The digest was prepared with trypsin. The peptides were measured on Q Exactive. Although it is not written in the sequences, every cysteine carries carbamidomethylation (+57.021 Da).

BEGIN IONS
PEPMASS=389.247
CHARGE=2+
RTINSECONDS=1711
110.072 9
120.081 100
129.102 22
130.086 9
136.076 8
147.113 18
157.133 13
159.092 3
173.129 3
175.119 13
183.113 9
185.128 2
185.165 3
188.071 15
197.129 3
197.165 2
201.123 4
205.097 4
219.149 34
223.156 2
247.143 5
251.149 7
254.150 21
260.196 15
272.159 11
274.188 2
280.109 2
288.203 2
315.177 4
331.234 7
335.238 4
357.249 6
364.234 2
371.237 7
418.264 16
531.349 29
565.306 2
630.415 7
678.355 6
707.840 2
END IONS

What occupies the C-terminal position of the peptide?
Lysine, symbol K.

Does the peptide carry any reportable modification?
No reportable modification.

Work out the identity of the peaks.
147.113 y1 +K
260.196 y2 +I
331.234 y3 +A
418.264 y4 +S
531.349 y5 +I
630.415 y6 +V
247.143 b2 +FV
129.102 y1-H2O
130.086 y1-NH3
201.123 y4-NH3^2+
219.149 a2
157.133 int AI-CO
185.128 int AI
254.150 int ISA-H2O
272.159 int ISA
120.081 F immonium

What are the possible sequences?
FVISAIK [very strong]

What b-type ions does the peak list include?
b2.